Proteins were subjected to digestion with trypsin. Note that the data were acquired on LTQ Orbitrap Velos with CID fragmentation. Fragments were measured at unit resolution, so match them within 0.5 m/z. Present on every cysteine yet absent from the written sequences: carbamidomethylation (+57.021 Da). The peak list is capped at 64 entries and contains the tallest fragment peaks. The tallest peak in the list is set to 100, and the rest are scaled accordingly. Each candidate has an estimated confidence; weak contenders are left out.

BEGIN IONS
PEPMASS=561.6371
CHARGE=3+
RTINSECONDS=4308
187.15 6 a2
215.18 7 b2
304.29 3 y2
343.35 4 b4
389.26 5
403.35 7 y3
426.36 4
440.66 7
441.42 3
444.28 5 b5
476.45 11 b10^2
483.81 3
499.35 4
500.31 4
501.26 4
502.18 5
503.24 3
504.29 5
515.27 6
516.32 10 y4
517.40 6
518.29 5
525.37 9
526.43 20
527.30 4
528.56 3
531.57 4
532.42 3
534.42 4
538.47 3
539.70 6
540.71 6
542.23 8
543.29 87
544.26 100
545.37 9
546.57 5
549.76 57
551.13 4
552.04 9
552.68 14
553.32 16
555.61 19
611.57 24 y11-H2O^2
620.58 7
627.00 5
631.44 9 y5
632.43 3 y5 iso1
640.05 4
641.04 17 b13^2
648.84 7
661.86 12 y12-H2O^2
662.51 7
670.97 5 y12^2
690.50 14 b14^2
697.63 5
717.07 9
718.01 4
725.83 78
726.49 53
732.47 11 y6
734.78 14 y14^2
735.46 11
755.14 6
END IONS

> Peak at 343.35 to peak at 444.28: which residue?
The match is threonine (T): gap 100.93, residue mass 101.05.

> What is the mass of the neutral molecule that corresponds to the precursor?
1681.889 Da = 3 × (m/z − 1.00728).

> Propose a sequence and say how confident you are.
1. TLGATPPELATDIVER [near certain]

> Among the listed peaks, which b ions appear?
b2, b4, b5, b10, b13 and b14.

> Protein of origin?
Cell shape-determining protein MreB (mreB, O51657), residues 272 to 287.

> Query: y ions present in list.
y2, y3, y4, y5, y6, y12 and y14.